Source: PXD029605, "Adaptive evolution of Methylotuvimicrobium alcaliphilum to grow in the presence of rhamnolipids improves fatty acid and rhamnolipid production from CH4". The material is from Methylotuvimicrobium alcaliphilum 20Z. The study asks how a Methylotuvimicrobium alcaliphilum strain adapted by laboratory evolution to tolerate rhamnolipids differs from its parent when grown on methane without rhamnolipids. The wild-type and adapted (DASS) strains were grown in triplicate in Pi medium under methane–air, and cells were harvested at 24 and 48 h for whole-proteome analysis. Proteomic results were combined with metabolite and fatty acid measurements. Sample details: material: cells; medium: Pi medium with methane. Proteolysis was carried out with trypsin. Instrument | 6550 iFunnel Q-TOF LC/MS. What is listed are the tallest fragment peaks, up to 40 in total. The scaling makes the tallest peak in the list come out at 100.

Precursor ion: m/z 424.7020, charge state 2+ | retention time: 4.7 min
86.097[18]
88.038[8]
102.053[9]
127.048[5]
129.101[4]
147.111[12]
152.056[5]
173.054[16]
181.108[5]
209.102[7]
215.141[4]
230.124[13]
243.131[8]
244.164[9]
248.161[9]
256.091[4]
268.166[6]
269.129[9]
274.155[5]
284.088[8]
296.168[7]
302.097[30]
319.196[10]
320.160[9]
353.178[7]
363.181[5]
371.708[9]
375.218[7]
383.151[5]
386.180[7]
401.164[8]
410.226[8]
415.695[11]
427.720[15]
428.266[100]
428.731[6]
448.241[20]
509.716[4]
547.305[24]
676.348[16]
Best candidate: DGEVEATK
Match probability: 0.99
Calculated mass: 847.3923 Da
Mass error: -3.4 ppm
Bonds covered: 6 of 7
From protein: Thioredoxin (trxA, G4T0L3)
Protein's organism: Methylotuvimicrobium alcaliphilum
Matched peaks: 147.111 = y1, 248.161 = y2, 319.196 = y3, 448.241 = y4, 547.305 = y5, 274.155 = y5^2, 676.348 = y6, 173.054 = b2, 302.097 = b3, 401.164 = b4, 129.101 = y1-18, 284.088 = b3-18, 383.151 = b4-18, 88.038 = a1, 415.695 = prec-18^2, 102.053 = immonium E